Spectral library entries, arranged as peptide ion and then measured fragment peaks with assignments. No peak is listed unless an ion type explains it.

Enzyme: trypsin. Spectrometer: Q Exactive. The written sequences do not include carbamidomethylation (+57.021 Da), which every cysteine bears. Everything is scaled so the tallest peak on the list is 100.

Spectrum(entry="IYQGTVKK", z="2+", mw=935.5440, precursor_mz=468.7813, MZ=np.array([101.0711, 129.1027, 130.0864, 136.0762, 147.1134, 173.1294, 186.0876, 201.1232, 228.1706, 249.1605, 257.1979, 269.1245, 275.2092, 277.1554, 287.1371, 292.1298, 322.1926, 374.2778, 386.2020, 514.3361, 532.3497, 642.3959, 643.3847, 660.4077, 823.4674]), abundance=np.array([12, 84, 15, 100, 21, 2, 3, 2, 7, 44, 3, 9, 19, 4, 2, 10, 3, 4, 2, 2, 21, 4, 26, 15, 22]), ann=["imm. Q", "y1-H2O", "y1-NH3", "imm. Y", "y1", "int TV-CO", "int QG", "int TV", "int VK", "a2", "y2-H2O", "int QGT-H2O", "y2", "b2", "int QGT", "int YQ", "y6-NH3²⁺", "y3", "int QGTV", "y5-H2O", "y5", "y6-H2O", "y6-NH3", "y6", "y7"])
Estimated confidence: very strong, 99%

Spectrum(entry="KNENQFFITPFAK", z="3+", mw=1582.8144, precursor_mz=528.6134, MZ=np.array([101.0718, 120.0814, 129.1027, 130.0864, 147.1136, 215.1400, 217.1344, 218.1508, 243.1469, 245.1295, 316.1665, 354.1776, 365.2193, 462.2711, 469.2030, 563.3224, 597.2626, 614.2890, 744.3235]), abundance=np.array([3, 100, 10, 4, 8, 3, 9, 16, 2, 12, 12, 2, 7, 30, 3, 4, 4, 9, 5]), ann=["imm. Q", "imm. F", "y1-H2O", "y1-NH3", "y1", "int IT", "int PF-CO", "y2", "b2", "int PF", "int PFA", "b3-H2O", "y3", "y4", "b4-NH3", "y5", "b5-NH3", "b5", "b6-NH3"])
Estimated confidence: very strong, 99%

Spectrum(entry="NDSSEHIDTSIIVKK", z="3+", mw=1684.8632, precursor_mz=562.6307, MZ=np.array([101.1080, 102.0557, 110.0719, 129.1026, 130.0869, 147.1133, 202.0832, 213.0512, 230.0779, 257.1985, 275.2083, 314.2065, 354.1409, 374.2779, 441.1736, 487.3622, 600.4426, 687.4751, 903.5433, 1153.6968]), abundance=np.array([4, 4, 33, 100, 12, 26, 11, 5, 10, 8, 26, 3, 5, 15, 5, 18, 3, 4, 6, 9]), ann=["imm. K", "imm. E", "imm. H", "y1-H2O", "y1-NH3", "y1", "a2", "b2-NH3", "b2", "y2-H2O", "y2", "int SII", "int SEH", "y3", "b8-NH3²⁺", "y4", "y5", "y6", "y8", "y10"])
Estimated confidence: very strong, 99%

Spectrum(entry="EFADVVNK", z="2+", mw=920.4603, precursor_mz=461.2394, MZ=np.array([102.0557, 120.0815, 129.1027, 130.0865, 147.1130, 159.0762, 187.0716, 187.1080, 214.1192, 215.1030, 243.1455, 244.1288, 249.1239, 259.1084, 261.1564, 286.1403, 314.1740, 330.1450, 334.1397, 360.2256, 445.1737, 459.2935, 574.3208, 645.3647]), abundance=np.array([19, 100, 65, 18, 28, 6, 9, 11, 6, 12, 6, 15, 31, 10, 60, 27, 3, 7, 3, 20, 6, 14, 20, 16]), ann=["a1", "imm. F", "y1-H2O", "y1-NH3", "y1", "int AD-CO", "int AD", "int DV-CO", "int VN", "int DV", "y2-H2O", "y2-NH3", "a2", "b2-H2O", "y2", "int ADV", "y6-H2O²⁺", "b3-H2O", "int FAD", "y3", "b4-H2O", "y4", "y5", "y6"])
Estimated confidence: very strong, 99%

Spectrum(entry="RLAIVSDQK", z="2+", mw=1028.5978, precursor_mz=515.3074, MZ=np.array([101.0712, 112.0871, 129.1024, 130.0864, 147.1130, 253.1638, 257.1608, 258.1448, 275.1713, 324.2040, 426.3174, 437.2878, 454.3145, 525.3875, 553.3799, 640.4208, 737.4210, 738.4204, 755.4381]), abundance=np.array([12, 5, 77, 33, 37, 3, 10, 42, 7, 5, 7, 6, 22, 14, 9, 5, 5, 10, 100]), ann=["imm. Q", "imm. R-NH3", "y1-H2O", "y1-NH3", "y1", "b2-NH3", "y2-H2O", "y2-NH3", "y2", "b3-NH3", "a4", "b4-NH3", "b4", "a5", "b5", "b6", "b7-H2O", "b7-NH3", "b7"])
Estimated confidence: very strong, 99%

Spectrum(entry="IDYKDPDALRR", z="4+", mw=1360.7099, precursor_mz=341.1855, MZ=np.array([112.0874, 136.0758, 157.1082, 158.0925, 175.1190, 185.0922, 213.0870, 244.1297, 249.6609, 284.1245, 314.1918, 407.1915, 427.2776, 498.3153, 515.3423, 522.2178, 553.3102, 613.3453, 630.3677, 710.3945, 727.4174, 824.4378, 842.4479, 970.5407]), abundance=np.array([3, 30, 1, 1, 14, 3, 3, 2, 1, 2, 2, 1, 3, 3, 52, 2, 3, 6, 5, 9, 100, 1, 11, 9]), ann=["imm. R-NH3", "imm. Y", "y1-H2O", "y1-NH3", "y1", "int DP-CO", "int DP", "int KD", "y4-NH3²⁺", "int PDA", "y2-NH3", "int DYK", "y3-NH3", "y4-NH3", "y4", "int DYKD", "int PDALR", "y5-NH3", "y5", "y6-NH3", "y6", "y7-H2O", "y7", "y8"])
Estimated confidence: very strong, 99%